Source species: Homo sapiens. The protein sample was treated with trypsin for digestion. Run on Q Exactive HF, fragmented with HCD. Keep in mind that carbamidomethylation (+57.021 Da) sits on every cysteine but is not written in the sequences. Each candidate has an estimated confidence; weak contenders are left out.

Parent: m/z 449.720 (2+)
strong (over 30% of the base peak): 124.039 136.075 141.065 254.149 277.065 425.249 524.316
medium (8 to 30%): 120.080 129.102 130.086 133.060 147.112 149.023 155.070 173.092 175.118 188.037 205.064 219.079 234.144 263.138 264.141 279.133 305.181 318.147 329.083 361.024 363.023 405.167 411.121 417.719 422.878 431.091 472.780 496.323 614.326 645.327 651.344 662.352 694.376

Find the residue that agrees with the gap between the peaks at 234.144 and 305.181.
Here the gap is 71.037, a match for alanine (A) with its residue mass of 71.037.

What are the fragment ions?
y1 +K = 147.112, y2 +S = 234.144, y3 +A = 305.181, y6 +EFL = 694.376, b2 +GM(ox) = 205.064, y1-H2O = 129.102, y1-NH3 = 130.086, b2-CH4SO = 141.065, precursor-CH4SO^2+ = 417.719, imm F = 120.080

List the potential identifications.
GM(ox)EFLASK (prob. 99%)

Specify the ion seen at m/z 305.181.
At m/z 305.181 the ion is y3, which denotes the last 3 residues (ASK), charge 1+.

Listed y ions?
y1, y2, y3 and y6.

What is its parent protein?
Platelet-derived growth factor receptor alpha (PDGFRA, P16234), residues 805 to 812; it is shared, with other genes numbering 1.